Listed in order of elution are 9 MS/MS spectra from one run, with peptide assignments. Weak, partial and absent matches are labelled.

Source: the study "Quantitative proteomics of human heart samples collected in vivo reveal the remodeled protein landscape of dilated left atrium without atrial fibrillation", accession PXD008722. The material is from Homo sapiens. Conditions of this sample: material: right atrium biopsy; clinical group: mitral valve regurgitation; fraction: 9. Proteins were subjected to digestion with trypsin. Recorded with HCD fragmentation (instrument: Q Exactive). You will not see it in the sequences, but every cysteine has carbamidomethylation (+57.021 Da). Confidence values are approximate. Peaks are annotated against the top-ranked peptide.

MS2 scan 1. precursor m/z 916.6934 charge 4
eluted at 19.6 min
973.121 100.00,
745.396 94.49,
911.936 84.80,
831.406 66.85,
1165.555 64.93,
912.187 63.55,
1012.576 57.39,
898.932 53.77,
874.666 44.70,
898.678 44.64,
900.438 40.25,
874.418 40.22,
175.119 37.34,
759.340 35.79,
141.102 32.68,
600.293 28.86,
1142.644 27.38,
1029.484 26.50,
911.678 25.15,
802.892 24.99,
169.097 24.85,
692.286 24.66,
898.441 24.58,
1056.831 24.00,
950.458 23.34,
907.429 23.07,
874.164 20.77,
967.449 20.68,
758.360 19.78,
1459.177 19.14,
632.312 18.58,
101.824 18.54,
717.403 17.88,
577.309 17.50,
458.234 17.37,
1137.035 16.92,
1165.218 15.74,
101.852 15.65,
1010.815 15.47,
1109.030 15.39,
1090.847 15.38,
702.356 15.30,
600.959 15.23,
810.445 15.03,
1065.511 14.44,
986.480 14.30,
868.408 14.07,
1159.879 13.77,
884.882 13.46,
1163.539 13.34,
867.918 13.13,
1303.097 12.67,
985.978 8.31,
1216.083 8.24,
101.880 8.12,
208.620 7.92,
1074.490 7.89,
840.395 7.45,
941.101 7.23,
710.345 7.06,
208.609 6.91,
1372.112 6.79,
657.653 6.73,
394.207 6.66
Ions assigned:
141.10 → a2
169.10 → b2
175.12 → y1
394.21 → b4
577.31 → int. PQTHL
600.29 → y19+++
632.31 → b6
657.65 → y21+++
702.36 → y14++
710.35 → y23+++
717.40 → a7
745.40 → b7
758.36 → y25+++
802.89 → b18++
831.41 → y18++
874.16 → y38++++
874.42 → y38++++ iso1
874.67 → y38++++ iso2
911.68 → parent-H2O++++
911.94 → parent-NH3++++
912.19 → parent-NH3++++ iso1
950.46 → y20++
973.12 → y33+++
985.98 → y21++
986.48 → y21++ iso1
1010.82 → y34+++
1029.48 → b23++
1137.04 → y25++
1165.22 → y38+++
1165.56 → y38+++ iso1
1216.08 → y27++
1303.10 → y29++
1459.18 → y33++
Ranked matches:
1) APPQTHLPSGASSGTGSASATHGGGSPPGTRGPGASVHDR picked at isotope +2 (prob. 0.90)
PTMs: none | Calculated monoisotopic mass: 3660.7378 Da | Source protein: Large proline-rich protein BAG6 (BAG6, P46379) | Residues: 88-127 | Precursor neutral mass: 3662.744 Da (M+2 peak)

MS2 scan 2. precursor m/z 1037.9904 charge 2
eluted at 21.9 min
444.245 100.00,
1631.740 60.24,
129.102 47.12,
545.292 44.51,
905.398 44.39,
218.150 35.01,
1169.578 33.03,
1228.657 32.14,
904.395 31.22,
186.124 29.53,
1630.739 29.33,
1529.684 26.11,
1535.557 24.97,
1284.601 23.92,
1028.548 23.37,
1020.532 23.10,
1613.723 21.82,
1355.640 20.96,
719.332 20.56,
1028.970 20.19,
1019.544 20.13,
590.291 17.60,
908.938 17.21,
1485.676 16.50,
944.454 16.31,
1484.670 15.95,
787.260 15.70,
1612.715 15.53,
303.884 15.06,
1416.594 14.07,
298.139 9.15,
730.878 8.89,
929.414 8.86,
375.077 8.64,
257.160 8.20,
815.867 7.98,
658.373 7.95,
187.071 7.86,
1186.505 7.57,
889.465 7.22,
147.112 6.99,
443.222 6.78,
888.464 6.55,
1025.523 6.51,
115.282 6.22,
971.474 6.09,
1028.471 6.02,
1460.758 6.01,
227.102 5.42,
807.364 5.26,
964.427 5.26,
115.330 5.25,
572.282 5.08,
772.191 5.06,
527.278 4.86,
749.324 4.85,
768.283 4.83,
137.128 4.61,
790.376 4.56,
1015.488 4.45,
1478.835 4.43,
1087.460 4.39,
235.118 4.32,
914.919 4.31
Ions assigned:
129.10 → y1-H2O
147.11 → y1
186.12 → int. GK
187.07 → b2
218.15 → y2
227.10 → int. PE
257.16 → int. AGK
298.14 → int. PEA
443.22 → b5
444.25 → y4
527.28 → y5-H2O
545.29 → y5
572.28 → b6-H2O
590.29 → b6
658.37 → y6
719.33 → b7
790.38 → b8
807.36 → b16-NH3++
815.87 → b16++
888.46 → y8
889.47 → y8 iso1
905.40 → b9
908.94 → y17++
944.45 → y18++
964.43 → b19++
1025.52 → y9
1028.47 → parent-H2O++
1028.97 → parent-NH3++
1169.58 → y11
1186.51 → b12
1284.60 → y12
1355.64 → y13
1416.59 → b14
1484.67 → y14
1485.68 → y14 iso1
1529.68 → b15
1612.72 → b16-H2O
1613.72 → b16-NH3
1630.74 → b16
1631.74 → y15
Ranked matches:
1) GEAGKFEAN(deam)GSHTEITPEAK picked at isotope +1 (prob. 0.90)
PTMs: deamidation on N9 | Calculated monoisotopic mass: 2072.9651 Da | Source protein: Ankyrin-3 (ANK3, Q12955) | Residues: 4243-4262 | Precursor neutral mass: 2073.966 Da (M+1 peak)

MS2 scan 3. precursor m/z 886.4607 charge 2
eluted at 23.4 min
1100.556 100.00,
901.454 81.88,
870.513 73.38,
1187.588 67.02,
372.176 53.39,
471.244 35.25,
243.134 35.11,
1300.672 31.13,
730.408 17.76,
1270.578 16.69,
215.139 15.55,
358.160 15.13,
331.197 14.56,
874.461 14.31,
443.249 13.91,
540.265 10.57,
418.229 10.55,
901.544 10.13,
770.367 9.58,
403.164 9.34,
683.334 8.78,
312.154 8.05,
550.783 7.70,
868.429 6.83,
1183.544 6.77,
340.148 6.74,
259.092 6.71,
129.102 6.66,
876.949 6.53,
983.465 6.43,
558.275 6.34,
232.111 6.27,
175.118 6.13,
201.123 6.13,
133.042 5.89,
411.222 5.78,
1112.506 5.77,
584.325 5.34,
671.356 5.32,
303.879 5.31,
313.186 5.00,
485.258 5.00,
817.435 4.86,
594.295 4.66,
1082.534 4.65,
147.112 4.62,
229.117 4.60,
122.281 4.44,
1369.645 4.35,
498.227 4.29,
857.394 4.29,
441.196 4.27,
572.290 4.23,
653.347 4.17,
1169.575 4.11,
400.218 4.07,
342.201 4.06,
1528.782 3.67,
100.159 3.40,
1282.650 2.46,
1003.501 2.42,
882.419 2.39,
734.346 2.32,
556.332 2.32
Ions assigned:
129.10 → y1-H2O
147.11 → y1
201.12 → int. LS
215.14 → a2
229.12 → int. EV
243.13 → b2
259.09 → int. EE
313.19 → y3-H2O
331.20 → y3
340.15 → int. EEV-H2O
342.20 → int. EVL
358.16 → int. EEV
372.18 → b3
400.22 → y4-H2O
418.23 → y4
443.25 → a4
471.24 → b4
550.78 → y11++
556.33 → a5
584.33 → b5
594.30 → y12++
653.35 → b6-H2O
671.36 → b6
730.41 → y7
817.44 → y8
874.46 → y9
876.95 → parent-H2O++
1003.50 → y10
1100.56 → y11
1169.58 → y12-H2O
1187.59 → y12
1282.65 → y13-H2O
1300.67 → y13
1528.78 → y15
Ranked matches:
1) IEEVLSPEGSPSKSPSK picked at isotope +1 (prob. 0.99)
PTMs: none | Calculated monoisotopic mass: 1769.9047 Da | Source protein: Gamma-adducin (ADD3, Q9UEY8) | Residues: 668-684 | Precursor neutral mass: 1770.907 Da (M+1 peak)

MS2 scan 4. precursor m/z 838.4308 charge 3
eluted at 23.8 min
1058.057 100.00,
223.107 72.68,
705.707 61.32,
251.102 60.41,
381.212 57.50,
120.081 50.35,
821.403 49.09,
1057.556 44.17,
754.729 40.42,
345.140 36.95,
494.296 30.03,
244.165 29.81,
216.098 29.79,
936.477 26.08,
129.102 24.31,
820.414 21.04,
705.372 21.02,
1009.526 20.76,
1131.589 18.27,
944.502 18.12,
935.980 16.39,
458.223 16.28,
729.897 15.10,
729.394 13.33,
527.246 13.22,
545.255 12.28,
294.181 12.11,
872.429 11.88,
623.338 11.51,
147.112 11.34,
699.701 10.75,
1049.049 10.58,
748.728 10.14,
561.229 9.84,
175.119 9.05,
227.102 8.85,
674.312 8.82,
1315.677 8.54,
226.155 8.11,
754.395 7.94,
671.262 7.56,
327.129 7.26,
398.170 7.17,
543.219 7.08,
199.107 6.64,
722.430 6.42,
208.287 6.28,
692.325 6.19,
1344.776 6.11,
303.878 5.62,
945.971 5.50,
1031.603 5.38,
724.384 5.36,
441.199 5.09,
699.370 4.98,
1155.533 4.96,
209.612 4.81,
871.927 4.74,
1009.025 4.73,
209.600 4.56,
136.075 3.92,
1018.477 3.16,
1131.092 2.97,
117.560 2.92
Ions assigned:
120.08 → Imm-F
129.10 → y1-H2O
136.08 → Imm-Y
147.11 → y1
223.11 → a2
226.16 → y2-H2O
244.17 → y2
251.10 → b2
327.13 → int. ESQ-H2O
345.14 → int. ESQ
398.17 → b3
671.26 → int. PESQND
705.37 → y19+++
705.71 → y19+++ iso1
722.43 → y13++
754.40 → y20+++
754.73 → y20+++ iso1
944.50 → y17++
1009.03 → y18++
1009.53 → y18++ iso1
1031.60 → y9
1049.05 → y19-NH3++
1057.56 → y19++
1058.06 → y19++ iso1
1131.09 → y20++
1131.59 → y20++ iso1
1344.78 → y12
Ranked matches:
1) SYFPESQNDVGKQSTKETLKPK picked at isotope +2 (prob. 0.90)
PTMs: none | Calculated monoisotopic mass: 2510.2653 Da | Source protein: Ankyrin-3 (ANK3, Q12955) | Residues: 4265-4286 | Precursor neutral mass: 2512.271 Da (M+2 peak)

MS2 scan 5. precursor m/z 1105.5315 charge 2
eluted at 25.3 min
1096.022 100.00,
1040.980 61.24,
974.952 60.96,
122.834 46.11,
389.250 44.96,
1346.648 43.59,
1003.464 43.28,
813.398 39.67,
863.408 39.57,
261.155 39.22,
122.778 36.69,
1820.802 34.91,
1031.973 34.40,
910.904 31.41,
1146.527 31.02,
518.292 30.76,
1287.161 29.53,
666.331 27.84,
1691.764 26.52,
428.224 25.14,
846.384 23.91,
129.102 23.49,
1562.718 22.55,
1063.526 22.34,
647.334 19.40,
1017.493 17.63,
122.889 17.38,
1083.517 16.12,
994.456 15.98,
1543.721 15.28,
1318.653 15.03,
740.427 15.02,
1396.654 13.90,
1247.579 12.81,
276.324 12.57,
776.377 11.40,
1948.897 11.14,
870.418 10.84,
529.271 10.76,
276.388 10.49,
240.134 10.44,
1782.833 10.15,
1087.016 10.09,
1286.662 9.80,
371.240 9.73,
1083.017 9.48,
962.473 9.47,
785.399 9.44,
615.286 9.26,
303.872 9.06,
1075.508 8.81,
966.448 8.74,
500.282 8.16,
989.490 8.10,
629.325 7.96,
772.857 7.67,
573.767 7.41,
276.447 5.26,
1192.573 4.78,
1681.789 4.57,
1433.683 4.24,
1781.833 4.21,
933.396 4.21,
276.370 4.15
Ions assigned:
129.10 → y1-H2O
261.16 → y3
371.24 → y4-H2O
389.25 → y4
428.22 → b4
500.28 → y5-H2O
518.29 → y5
529.27 → b5
573.77 → b10++
615.29 → b11-H2O++
629.33 → y6-H2O
647.33 → y6
666.33 → b6
772.86 → b14-H2O++
776.38 → y7
785.40 → a7
813.40 → b7
846.38 → b15++
863.41 → y8
870.42 → b8
910.90 → b16++
962.47 → y9
966.45 → b17-NH3++
974.95 → b17++
989.49 → a9
994.46 → b18-H2O++
1003.46 → b18++
1017.49 → b9
1031.97 → b19++
1063.53 → y10
1096.02 → parent-H2O++
1146.53 → b10
1192.57 → y11
1247.58 → b11
1318.65 → a12
1346.65 → b12
1396.65 → y13
1433.68 → b13
1543.72 → y14
1562.72 → b14
1691.76 → b15
1781.83 → y16
1782.83 → y16 iso1
1820.80 → b16
1948.90 → b17
Ranked matches:
1) RAAETHFGFETVSEEEKGGK picked at isotope +1 (prob. 0.99)
PTMs: none | Calculated monoisotopic mass: 2208.0447 Da | Source protein: 2-methoxy-6-polyprenyl-1,4-benzoquinol methylase, mitochondrial (COQ5, Q5HYK3) | Residues: 48-67 | Precursor neutral mass: 2209.048 Da (M+1 peak)

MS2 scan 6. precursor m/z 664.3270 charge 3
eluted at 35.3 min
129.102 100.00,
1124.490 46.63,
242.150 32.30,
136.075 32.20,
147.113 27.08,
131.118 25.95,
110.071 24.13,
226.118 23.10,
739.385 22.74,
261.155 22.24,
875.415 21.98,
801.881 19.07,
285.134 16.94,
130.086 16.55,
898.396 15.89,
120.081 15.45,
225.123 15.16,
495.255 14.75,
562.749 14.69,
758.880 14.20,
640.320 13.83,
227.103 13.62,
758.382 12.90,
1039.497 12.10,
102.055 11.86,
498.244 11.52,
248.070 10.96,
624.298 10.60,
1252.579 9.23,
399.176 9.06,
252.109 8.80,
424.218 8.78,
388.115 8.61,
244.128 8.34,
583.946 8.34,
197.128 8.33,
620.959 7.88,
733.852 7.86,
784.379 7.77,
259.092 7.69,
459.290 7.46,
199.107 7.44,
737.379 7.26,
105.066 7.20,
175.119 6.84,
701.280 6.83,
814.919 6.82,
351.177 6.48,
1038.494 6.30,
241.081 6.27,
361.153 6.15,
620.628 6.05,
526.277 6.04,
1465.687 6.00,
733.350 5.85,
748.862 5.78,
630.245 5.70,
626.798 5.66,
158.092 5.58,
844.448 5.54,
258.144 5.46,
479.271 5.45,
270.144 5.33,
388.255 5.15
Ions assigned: nothing assigned
Ranked matches: no peptide assigned
Precursor neutral mass: 1989.959 Da

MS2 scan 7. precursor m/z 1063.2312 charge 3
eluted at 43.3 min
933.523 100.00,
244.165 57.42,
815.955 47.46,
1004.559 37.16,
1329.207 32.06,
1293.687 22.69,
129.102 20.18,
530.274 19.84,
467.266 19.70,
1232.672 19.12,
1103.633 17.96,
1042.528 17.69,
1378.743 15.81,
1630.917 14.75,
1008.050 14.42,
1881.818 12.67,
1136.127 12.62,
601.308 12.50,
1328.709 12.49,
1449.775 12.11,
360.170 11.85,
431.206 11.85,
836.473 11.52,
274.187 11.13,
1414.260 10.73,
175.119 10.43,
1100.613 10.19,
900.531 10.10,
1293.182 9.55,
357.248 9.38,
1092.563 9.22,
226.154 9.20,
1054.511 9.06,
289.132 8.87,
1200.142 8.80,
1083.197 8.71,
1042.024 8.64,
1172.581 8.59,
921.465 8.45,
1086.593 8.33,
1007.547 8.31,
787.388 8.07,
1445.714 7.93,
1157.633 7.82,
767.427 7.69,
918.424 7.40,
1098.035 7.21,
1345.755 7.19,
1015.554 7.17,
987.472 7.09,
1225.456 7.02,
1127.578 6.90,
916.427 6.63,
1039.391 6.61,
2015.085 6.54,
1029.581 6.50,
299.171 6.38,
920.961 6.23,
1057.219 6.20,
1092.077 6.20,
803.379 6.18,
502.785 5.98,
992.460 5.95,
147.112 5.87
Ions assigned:
175.12 → y1
226.15 → int. KP
274.19 → y2
289.13 → b2
360.17 → b3
431.21 → b4
467.27 → y8++
502.79 → y9++
530.27 → b5
601.31 → b6
787.39 → b7
836.47 → y7
916.43 → b8
920.96 → b17++
921.47 → b17++ iso1
933.52 → y8
987.47 → b9
1004.56 → y9
1007.55 → y18++
1008.05 → y18++ iso1
1042.02 → b19++
1042.53 → b19++ iso1
1086.59 → y10-NH3
1103.63 → y10
1172.58 → b11
1200.14 → y22++
1232.67 → y11
1293.18 → y23++
1293.69 → y23++ iso1
1328.71 → y24++
1329.21 → y24++ iso1
1345.76 → y12
Ranked matches:
1) CKAAVAWEAGKPLSIEEIEVAPPKAHEVR picked at isotope +2 (prob. 0.99)
PTMs: only the fixed ones | Calculated monoisotopic mass: 3184.6703 Da | Source protein: Alcohol dehydrogenase class-3 (ADH5, P11766) | Residues: 8-36 | Precursor neutral mass: 3186.672 Da (M+2 peak)

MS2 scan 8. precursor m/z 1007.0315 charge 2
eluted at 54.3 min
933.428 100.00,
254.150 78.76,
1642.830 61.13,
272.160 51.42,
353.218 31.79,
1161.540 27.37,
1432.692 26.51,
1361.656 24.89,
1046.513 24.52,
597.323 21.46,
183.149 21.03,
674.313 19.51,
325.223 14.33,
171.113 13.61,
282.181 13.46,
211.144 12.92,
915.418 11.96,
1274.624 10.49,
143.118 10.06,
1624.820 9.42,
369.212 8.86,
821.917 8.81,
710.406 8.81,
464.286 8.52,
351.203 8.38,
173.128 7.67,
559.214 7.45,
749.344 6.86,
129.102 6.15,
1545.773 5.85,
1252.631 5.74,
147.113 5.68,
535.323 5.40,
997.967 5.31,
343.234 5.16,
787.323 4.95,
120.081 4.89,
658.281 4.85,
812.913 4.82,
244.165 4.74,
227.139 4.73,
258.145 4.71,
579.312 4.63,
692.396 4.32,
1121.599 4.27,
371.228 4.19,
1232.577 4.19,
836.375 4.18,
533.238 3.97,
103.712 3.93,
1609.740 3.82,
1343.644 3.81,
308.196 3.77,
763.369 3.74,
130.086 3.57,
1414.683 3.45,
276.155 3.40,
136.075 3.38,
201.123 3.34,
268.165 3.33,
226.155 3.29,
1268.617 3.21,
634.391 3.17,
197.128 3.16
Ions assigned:
129.10 → y1-H2O
130.09 → y1-NH3
143.12 → a2
147.11 → y1
171.11 → b2
173.13 → int. TV-CO
183.15 → int. PI-CO
197.13 → int. VP
201.12 → int. TV
211.14 → int. PI
244.17 → a3
254.15 → b3-H2O
258.15 → y2-H2O
272.16 → b3
276.16 → y2
282.18 → int. PIA
343.23 → a4
353.22 → b4-H2O
369.21 → int. PIAS
371.23 → b4
559.21 → int. PSGW(ox)D
597.32 → int. PIASID
634.39 → b7-H2O
658.28 → int. PSGW(ox)DV
674.31 → y5-H2O
749.34 → y6
812.91 → y15-H2O++
821.92 → y15++
836.38 → y7
915.42 → y8-H2O
933.43 → y8
1046.51 → y9
1161.54 → y10
1274.62 → y11
1343.64 → y12-H2O
1361.66 → y12
1414.68 → y13-H2O
1432.69 → y13
1545.77 → y14
1624.82 → y15-H2O
1642.83 → y15
Ranked matches:
1) GLTVPIASIDIPSGW(ox)DVEK (prob. 0.70)
Precursor neutral mass: 2012.048 Da

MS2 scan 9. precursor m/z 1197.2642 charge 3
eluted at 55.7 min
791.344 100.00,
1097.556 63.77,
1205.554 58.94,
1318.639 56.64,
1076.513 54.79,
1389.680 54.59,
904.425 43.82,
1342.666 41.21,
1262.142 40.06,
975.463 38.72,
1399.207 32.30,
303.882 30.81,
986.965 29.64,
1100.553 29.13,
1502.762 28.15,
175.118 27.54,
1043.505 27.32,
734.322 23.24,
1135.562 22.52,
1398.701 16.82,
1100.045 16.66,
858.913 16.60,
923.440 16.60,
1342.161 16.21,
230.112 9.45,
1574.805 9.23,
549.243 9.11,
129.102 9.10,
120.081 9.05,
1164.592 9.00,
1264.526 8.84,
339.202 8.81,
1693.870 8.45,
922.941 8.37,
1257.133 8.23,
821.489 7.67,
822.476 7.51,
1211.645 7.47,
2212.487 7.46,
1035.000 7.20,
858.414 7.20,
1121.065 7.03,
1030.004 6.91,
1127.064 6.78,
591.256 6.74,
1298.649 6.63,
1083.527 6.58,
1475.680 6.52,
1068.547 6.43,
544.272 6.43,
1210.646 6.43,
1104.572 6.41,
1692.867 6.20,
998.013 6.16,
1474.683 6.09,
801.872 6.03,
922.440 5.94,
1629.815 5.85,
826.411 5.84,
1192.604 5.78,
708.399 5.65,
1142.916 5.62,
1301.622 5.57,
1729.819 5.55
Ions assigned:
175.12 → y1
230.11 → int. GAT
339.20 → int. PIQ
549.24 → y4
734.32 → y6
791.34 → y7
801.87 → b14++
858.41 → b15++
858.91 → b15++ iso1
904.43 → y8
922.44 → b16++
922.94 → b16++ iso1
923.44 → b16++ iso2
975.46 → y9
986.97 → b17++
1035.00 → b18-NH3++
1043.51 → b18++
1076.51 → y10
1100.05 → b19++
1100.55 → b19++ iso1
1127.06 → b20-NH3++
1135.56 → b20++
1205.55 → y11
1262.14 → y23-NH3++
1298.65 → b23-NH3++
1301.62 → y12-NH3
1318.64 → y12
1342.67 → b24++
1389.68 → y13
1399.21 → b25++
1474.68 → b13
1475.68 → b13 iso1
1502.76 → y14
Ranked matches:
1) M(ox)GATKEEREDTPIQLQELLALETALGGQCVDR picked at isotope +2 (prob. 0.90)
2) MGATKEEREDTP(ox)IQLQELLALETALGGQCVDR picked at isotope +2 (prob. 0.10)
Too few site-determining ions to place the modification firmly.
PTMs: oxidation on M1 | Calculated monoisotopic mass: 3586.7607 Da | Source protein: Telethonin (TCAP, O15273) | Residues: 99-130 | Precursor neutral mass: 3588.771 Da (M+2 peak)